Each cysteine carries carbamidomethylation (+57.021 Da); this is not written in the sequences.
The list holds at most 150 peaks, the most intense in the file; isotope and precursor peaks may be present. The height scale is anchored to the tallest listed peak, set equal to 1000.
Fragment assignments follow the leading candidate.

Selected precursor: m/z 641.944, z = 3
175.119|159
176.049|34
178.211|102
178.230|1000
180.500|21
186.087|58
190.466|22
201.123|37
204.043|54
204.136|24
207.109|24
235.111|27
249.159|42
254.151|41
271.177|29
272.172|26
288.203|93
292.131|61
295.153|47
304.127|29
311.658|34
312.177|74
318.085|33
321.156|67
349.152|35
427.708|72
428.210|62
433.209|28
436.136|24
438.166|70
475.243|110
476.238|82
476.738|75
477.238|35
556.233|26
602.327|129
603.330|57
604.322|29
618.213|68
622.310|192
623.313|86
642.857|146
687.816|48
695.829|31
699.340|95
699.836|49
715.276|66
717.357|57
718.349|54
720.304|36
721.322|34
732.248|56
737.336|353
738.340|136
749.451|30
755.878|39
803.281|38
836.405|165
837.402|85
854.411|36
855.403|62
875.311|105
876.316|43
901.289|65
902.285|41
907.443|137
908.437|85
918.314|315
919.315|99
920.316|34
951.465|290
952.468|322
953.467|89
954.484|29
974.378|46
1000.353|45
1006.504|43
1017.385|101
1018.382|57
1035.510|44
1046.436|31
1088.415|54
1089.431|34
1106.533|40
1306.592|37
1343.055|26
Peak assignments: {"175.119": "y1", "312.177": "y2", "475.243": "y3", "622.310": "y4", "311.658": "y4++", "737.336": "y5", "836.405": "y6", "907.443": "y7", "1006.504": "y8", "1306.592": "y11", "204.043": "b1", "318.085": "b2", "618.213": "b4", "732.248": "b5", "803.281": "b6", "918.314": "b7", "1017.385": "b8", "1088.415": "b9", "295.153": "y2-NH3", "720.304": "y5-NH3", "901.289": "b7-NH3", "1000.353": "b8-NH3", "176.049": "a1", "433.209": "int AVDF", "623.313": "y4 isotope", "738.340": "y5 isotope", "837.402": "y6 isotope", "902.285": "b7-NH3 isotope", "919.315": "b7 isotope", "920.316": "b7 2nd isotope", "1018.382": "b8 isotope"}
Candidate: [Carbamyl]-CNYHNADVAVDFYHR
Confidence: 90%
Modified residues: carbamylation on the N-terminus; Formula: C83H114N26O26S; Share of listed intensity explained: 39%; Cleavages seen: 13 of 14

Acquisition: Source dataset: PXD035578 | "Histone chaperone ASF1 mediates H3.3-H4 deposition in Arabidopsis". Sample from Arabidopsis thaliana. Co-immunoprecipitation of epitope-tagged ASF1 from young inflorescences; urea digestion with Lys-C and trypsin; C18 desalting; 140 min nano-LC gradient on an in-house ReproSil C18 column; Orbitrap Fusion/Lumos MS/MS. Sample conditions: strain: Col-0; method: IP-MS, 140 min gradient, Orbitrap. The digest was prepared with trypsin. Tandem mass spectra were obtained by HCD.